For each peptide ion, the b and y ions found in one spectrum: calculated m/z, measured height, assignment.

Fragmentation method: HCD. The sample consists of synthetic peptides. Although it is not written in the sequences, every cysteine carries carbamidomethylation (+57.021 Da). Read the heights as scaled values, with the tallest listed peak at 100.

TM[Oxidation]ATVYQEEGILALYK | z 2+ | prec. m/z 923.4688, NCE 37
(147.113, 17) = y1, (249.090, 100) = b2, (310.176, 42) = y2, (320.127, 42) = b3, (421.175, 28) = b4, (423.260, 22) = y3, (494.297, 30) = y4, (518.290, 2) = y9++, (520.244, 6) = b5, (607.381, 27) = y5
(713.385, 1) = y12++, (720.465, 4) = y6, (777.487, 12) = y7, (906.529, 7) = y8, (1035.572, 7) = y9, (1126.472, 1) = b10, (1163.631, 5) = y10, (1326.694, 11) = y11, (1425.762, 2) = y12, (1526.810, 2) = y13

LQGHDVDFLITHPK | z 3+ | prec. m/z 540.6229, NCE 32
(147.113, 16) = y1, (242.150, 15) = b2, (244.166, 73) = y2, (276.132, 4) = b5++, (298.182, 6) = y5++, (354.724, 5) = y6++, (381.224, 16) = y3, (383.180, 15) = b7++, (428.258, 3) = y7++, (436.230, 4) = b4
(456.714, 6) = b8++, (482.272, 54) = y4, (513.256, 3) = b9++, (551.257, 10) = b5, (595.356, 100) = y5, (650.326, 11) = b6, (661.349, 16) = y11++, (689.859, 20) = y12++, (708.440, 38) = y6, (753.889, 4) = y13++
(765.353, 48) = b7, (855.509, 11) = y7, (912.421, 78) = b8, (970.536, 14) = y8, (1025.505, 21) = b9, (1069.604, 4) = y9, (1138.589, 2) = b10, (1184.631, 8) = y10, (1239.637, 2) = b11

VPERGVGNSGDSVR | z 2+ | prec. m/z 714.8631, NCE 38
(175.119, 63) = y1, (197.128, 6) = b2, (274.187, 5) = y2, (361.219, 100) = y3, (482.272, 16) = b4, (533.268, 4) = y5, (534.757, 5) = b11++, (539.294, 6) = b5, (552.281, 29) = y11++, (578.273, 5) = b12++
(620.300, 12) = y6, (638.362, 4) = b6, (665.329, 15) = y13++, (734.343, 5) = y7, (791.364, 32) = y8, (809.426, 7) = b8, (890.433, 9) = y9, (896.458, 3) = b9, (947.454, 46) = y10, (953.480, 5) = b10
(1068.507, 74) = b11, (1155.539, 16) = b12, (1254.607, 5) = b13

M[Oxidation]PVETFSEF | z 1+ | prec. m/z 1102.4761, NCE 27
(166.086, 2) = y1, (245.095, 49) = b2, (295.129, 4) = y2, (344.164, 96) = b3, (382.161, 13) = y3, (473.206, 100) = b4, (529.229, 14) = y4, (574.254, 74) = b5, (630.277, 15) = y5, (721.323, 43) = b6
(759.320, 16) = y6, (808.355, 22) = b7, (858.388, 3) = y7, (937.397, 27) = b8, (955.441, 12) = y8

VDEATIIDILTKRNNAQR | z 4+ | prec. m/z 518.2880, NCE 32
(175.119, 5) = y1, (215.103, 41) = b2, (344.145, 9) = b3, (367.548, 2) = y9+++, (379.704, 2) = y6++, (405.242, 6) = y10+++, (415.182, 2) = b4, (443.585, 3) = y11+++, (443.752, 4) = y7++, (481.279, 16) = y12+++
(494.276, 17) = y8++, (516.230, 2) = b5, (518.974, 13) = y13+++, (550.818, 25) = y9++, (552.657, 18) = y14+++, (576.336, 16) = y15+++, (607.360, 34) = y10++, (619.350, 6) = y16+++, (629.314, 2) = b6, (656.872, 3) = b12++
(657.692, 13) = y17+++, (664.873, 77) = y11++, (721.415, 100) = y12++, (777.957, 36) = y13++, (828.481, 33) = y14++, (864.000, 21) = y15++

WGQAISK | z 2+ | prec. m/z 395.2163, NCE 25
(147.113, 12) = y1, (234.145, 26) = y2, (244.108, 6) = b2, (347.229, 8) = y3, (372.167, 3) = b3, (418.266, 17) = y4, (443.204, 2) = b4, (546.325, 15) = y5, (603.346, 100) = y6

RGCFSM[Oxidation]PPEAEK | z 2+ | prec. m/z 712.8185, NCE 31
(147.113, 36) = y1, (276.155, 23) = y2, (347.193, 41) = y3, (374.160, 3) = b3, (378.152, 7) = b6++, (426.678, 4) = b7++, (475.205, 3) = b8++, (476.235, 2) = y4, (521.229, 7) = b4, (539.726, 7) = b9++
(573.288, 15) = y5, (575.244, 6) = b10++, (608.261, 14) = b5, (639.766, 2) = b11++, (670.341, 68) = y6, (755.296, 100) = b6, (817.376, 2) = y7, (852.349, 4) = b7, (904.408, 2) = y8, (1051.476, 2) = y9
(1078.444, 25) = b9, (1149.482, 16) = b10, (1268.529, 1) = y11, (1278.524, 18) = b11

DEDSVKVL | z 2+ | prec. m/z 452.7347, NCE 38
(132.102, 51) = y1, (231.170, 20) = y2, (245.077, 100) = b2, (359.265, 69) = y3, (360.104, 26) = b3, (447.136, 21) = b4, (458.334, 8) = y4, (545.366, 8) = y5, (546.204, 2) = b5, (660.393, 8) = y6
(773.368, 4) = b7

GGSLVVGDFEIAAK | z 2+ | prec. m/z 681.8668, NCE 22
(147.113, 3) = y1, (202.082, 4) = b3, (218.150, 4) = y2, (289.187, 7) = y3, (315.166, 24) = b4, (402.271, 3) = y4, (414.235, 51) = b5, (513.303, 27) = b6, (524.787, 2) = y10++, (531.314, 2) = y5
(570.325, 4) = b7, (581.329, 4) = y11++, (678.382, 4) = y6, (685.352, 1) = b8, (793.409, 9) = y7, (850.430, 82) = y8, (949.499, 100) = y9, (961.463, 1) = b10, (1048.567, 30) = y10, (1074.547, 3) = b11
(1145.584, 1) = b12, (1216.621, 2) = b13

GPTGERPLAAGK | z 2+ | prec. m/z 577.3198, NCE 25
(147.113, 44) = y1, (155.081, 19) = b2, (204.134, 100) = y2, (256.129, 17) = b3, (275.171, 61) = y3, (313.151, 3) = b4, (346.208, 25) = y4, (440.238, 6) = b9++, (442.193, 15) = b5, (449.759, 14) = y9++
(475.756, 14) = b10++, (500.283, 17) = y10++, (504.267, 19) = b11++, (548.809, 30) = y11++, (556.345, 24) = y6, (598.294, 31) = b6, (712.446, 16) = y7, (808.431, 20) = b8, (841.489, 7) = y8, (879.468, 51) = b9
(898.510, 26) = y9, (950.505, 86) = b10, (999.558, 28) = y10, (1007.527, 60) = b11

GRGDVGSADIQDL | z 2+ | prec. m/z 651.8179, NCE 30
(132.102, 13) = y1, (214.130, 1) = b2, (247.129, 24) = y2, (350.672, 2) = b8++, (375.187, 11) = y3, (386.178, 5) = b4, (408.186, 20) = b9++, (464.728, 5) = b10++, (485.247, 10) = b5, (528.757, 2) = b11++
(542.268, 6) = b6, (586.271, 7) = b12++, (629.300, 11) = b7, (700.337, 13) = b8, (815.364, 100) = b9, (928.448, 41) = b10, (1056.507, 28) = b11, (1171.534, 7) = b12

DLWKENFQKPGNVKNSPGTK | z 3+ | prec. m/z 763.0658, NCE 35
(147.113, 32) = y1, (229.118, 22) = b2, (248.160, 19) = y2, (305.182, 11) = y3, (366.206, 5) = y7++, (402.235, 79) = y4, (415.198, 19) = b3, (472.762, 2) = y9++, (489.267, 31) = y5, (501.272, 11) = y10++
(543.293, 6) = b4, (549.799, 75) = y11++, (603.310, 39) = y6, (613.846, 20) = y12++, (672.335, 22) = b5, (677.875, 3) = y13++, (731.405, 40) = y7, (751.410, 9) = y14++, (786.378, 16) = b6, (808.431, 18) = y15++
(830.473, 11) = y8, (872.952, 29) = y16++, (933.446, 8) = b7, (937.000, 24) = y17++, (944.516, 11) = y9, (1001.537, 12) = y10, (1030.040, 6) = y18++, (1061.505, 5) = b8, (1098.590, 100) = y11, (1226.685, 7) = y12

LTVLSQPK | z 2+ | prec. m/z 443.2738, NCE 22
(215.139, 57) = b2, (244.166, 11) = y2, (314.207, 7) = b3, (336.208, 13) = y6++, (372.224, 3) = y3, (386.732, 5) = y7++, (427.292, 3) = b4, (459.256, 31) = y4, (572.340, 52) = y5, (671.409, 100) = y6
(772.456, 25) = y7

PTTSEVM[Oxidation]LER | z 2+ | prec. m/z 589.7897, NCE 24
(175.119, 11) = y1, (199.108, 62) = b2, (300.155, 11) = b3, (304.162, 5) = y2, (387.187, 7) = b4, (417.246, 5) = y3, (440.216, 2) = y7++, (490.740, 8) = y8++, (516.230, 15) = b5, (541.263, 8) = y9++
(564.281, 18) = y4, (615.298, 8) = b6, (663.349, 29) = y5, (762.334, 3) = b7, (792.392, 17) = y6, (875.418, 3) = b8, (879.424, 38) = y7, (980.472, 100) = y8, (1004.461, 5) = b9, (1081.519, 38) = y9